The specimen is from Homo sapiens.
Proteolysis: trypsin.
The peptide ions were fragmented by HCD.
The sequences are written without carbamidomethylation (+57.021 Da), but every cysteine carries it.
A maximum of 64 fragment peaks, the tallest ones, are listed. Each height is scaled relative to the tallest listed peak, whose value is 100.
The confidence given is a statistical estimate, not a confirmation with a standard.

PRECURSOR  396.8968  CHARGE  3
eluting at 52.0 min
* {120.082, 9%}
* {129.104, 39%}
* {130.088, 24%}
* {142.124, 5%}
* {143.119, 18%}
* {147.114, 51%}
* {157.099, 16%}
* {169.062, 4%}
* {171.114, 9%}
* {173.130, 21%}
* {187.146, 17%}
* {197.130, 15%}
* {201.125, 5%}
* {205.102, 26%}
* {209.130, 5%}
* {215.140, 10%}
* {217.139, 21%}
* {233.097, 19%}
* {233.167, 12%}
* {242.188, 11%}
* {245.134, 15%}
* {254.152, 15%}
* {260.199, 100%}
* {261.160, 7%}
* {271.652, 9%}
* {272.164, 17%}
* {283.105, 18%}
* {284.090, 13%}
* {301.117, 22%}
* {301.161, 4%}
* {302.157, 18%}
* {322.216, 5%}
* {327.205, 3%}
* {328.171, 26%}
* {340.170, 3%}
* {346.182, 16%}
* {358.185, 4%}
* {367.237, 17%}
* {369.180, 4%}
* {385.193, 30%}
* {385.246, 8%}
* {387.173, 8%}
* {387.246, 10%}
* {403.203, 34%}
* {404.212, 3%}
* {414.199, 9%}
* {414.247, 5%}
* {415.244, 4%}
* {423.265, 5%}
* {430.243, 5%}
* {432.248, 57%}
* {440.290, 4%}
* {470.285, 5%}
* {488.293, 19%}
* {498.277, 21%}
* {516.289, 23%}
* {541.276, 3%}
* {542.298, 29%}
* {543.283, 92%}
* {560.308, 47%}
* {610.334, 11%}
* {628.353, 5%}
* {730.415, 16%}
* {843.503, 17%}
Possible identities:
* ITMLGIQGDLK	firm
Chemical formula: C52H93N13O16S
Precursor mass error: +8.5 ppm
Share of listed intensity explained: 74%
Source protein: Tissue alpha-L-fucosidase (FUCA1, P04066)
Protein positions: 421-431
Protein's organism: Homo sapiens
Neutral mass: 1187.669 Da
Order not fixed by the main ion series: I1-T2, G8-D9
Fragment assignments: 129.10 (y1-H2O), 130.09 (y1-NH3), 143.12 (int LG-CO), 147.11 (y1), 171.11 (int LG), 187.15 (a2), 197.13 (b2-H2O), 205.10 (int TM-CO), 215.14 (b2), 217.14 (int ML-CO), 233.10 (int TM), 242.19 (y2-H2O), 245.13 (int ML), 260.20 (y2), 271.65 (y5-H2O^2+), 301.12 (int QGD), 302.16 (int MLG), 328.17 (b3-H2O), 346.18 (b3), 403.20 (int TMLG), 414.20 (int IQGD), 432.25 (y4), 488.29 (a5), 498.28 (b5-H2O), 516.29 (b5), 542.30 (y5-H2O), 543.28 (y5-NH3), 560.31 (y5), 730.42 (y7), 843.50 (y8)